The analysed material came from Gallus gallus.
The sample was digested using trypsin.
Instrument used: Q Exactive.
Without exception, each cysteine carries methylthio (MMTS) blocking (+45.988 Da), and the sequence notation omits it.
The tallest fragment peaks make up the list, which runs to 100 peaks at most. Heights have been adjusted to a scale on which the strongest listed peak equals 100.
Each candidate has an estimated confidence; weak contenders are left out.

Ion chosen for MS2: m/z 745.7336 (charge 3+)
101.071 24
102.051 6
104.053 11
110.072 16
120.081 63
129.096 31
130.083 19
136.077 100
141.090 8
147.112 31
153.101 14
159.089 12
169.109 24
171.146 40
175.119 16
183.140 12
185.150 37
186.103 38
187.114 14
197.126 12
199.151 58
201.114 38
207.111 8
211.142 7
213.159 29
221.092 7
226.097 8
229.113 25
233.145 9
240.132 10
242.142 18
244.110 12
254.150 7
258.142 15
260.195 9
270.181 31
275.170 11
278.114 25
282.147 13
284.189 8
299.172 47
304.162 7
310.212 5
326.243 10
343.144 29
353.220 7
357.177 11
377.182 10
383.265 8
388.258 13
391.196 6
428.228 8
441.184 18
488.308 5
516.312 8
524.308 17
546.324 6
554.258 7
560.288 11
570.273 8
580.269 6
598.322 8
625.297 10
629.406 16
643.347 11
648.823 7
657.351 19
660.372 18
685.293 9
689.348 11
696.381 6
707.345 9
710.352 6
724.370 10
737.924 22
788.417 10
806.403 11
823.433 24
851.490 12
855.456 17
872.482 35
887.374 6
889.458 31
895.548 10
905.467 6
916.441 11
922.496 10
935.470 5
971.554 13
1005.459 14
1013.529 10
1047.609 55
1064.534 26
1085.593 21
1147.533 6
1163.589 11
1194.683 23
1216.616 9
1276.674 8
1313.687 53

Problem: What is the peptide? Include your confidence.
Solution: VVALYNYVPMNVQDLQLQK - 99%

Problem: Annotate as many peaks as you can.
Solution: 136.08 imm(Y) | 1313.69 y11 | 171.15 a2 | 872.48 y7 | 270.18 b3 | 147.11 y1 | 343.14 internal PMN | 823.43 b7 | 101.07 imm(Q) | 1085.59 y9 | 657.35 y11^2+ | 660.37 b6 | 855.46 y7-NH3 | 629.41 y5 | 258.14 y2-NH3 | 971.55 y8 | 388.26 y3 | 357.18 internal QDL | 104.05 imm(M) | 643.35 b6-NH3 | 275.17 y2 | 806.40 b7-NH3 | 788.42 y13^2+ | 922.50 b8 | 377.18 internal NYV | 1216.62 y10 | 685.29 internal PMNVQD | 383.27 b4 | 570.27 internal PMNVQ | 428.23 y7-NH3^2+ | 516.31 y4 | 648.82 y11-NH3^2+ | 554.26 internal LYNY | 546.32 b5 | 391.20 internal LYN | 905.47 b8-NH3

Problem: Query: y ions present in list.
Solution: y1, y2, y3, y4, y5, y7, y8, y9, y10, y11 and y13.